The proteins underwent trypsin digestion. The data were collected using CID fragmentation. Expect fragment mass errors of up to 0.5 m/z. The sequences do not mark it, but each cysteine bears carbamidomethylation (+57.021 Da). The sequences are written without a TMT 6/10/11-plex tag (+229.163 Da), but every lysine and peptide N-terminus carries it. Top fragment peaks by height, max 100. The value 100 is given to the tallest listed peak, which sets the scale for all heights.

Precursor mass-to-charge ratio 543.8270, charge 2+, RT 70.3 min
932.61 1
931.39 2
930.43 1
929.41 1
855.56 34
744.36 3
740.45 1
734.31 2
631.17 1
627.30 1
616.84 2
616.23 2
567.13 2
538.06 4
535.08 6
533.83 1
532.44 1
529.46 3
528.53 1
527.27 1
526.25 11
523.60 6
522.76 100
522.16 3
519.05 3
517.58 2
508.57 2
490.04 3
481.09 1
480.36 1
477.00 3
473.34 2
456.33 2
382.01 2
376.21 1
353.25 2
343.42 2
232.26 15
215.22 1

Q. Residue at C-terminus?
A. R (arginine).

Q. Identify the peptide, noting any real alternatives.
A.
1. LLGNIDGR 95%

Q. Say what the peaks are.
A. 232.26 = y2; 535.08 = precursor-H2O^2+; 744.36 = y7; 855.56 = b6

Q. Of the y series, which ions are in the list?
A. y2 and y7.

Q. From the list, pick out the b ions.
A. b6.